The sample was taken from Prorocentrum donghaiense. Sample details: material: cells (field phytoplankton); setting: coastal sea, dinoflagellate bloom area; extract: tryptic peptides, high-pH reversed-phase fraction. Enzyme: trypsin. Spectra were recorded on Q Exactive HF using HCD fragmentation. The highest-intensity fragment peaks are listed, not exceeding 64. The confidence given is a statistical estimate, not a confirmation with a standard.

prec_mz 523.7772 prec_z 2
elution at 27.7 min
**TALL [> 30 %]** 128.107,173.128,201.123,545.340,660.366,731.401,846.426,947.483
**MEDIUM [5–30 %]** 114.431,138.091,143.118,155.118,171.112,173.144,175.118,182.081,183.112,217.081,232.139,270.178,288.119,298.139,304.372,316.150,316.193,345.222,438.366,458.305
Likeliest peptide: VTDADSLLGR
Assignment confidence: confident, 99%
Precursor mass error: -0.5 ppm | Intensity explained: 81% | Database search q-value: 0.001 | Neutral mass: 1045.540 Da | Stretches of unproven order: none
Assignments: int(LG-CO) at 143.118, int(LG) at 171.112, a2 at 173.128, y1 at 175.118, b2-H2O at 183.112, b2 at 201.123, int(TD) at 217.081, y2 at 232.139, int(TDA) at 288.119, b3-H2O at 298.139, b3 at 316.150, y3 at 345.222, y4 at 458.305, y5 at 545.340, y6 at 660.366, y7 at 731.401, y8 at 846.426, y9 at 947.483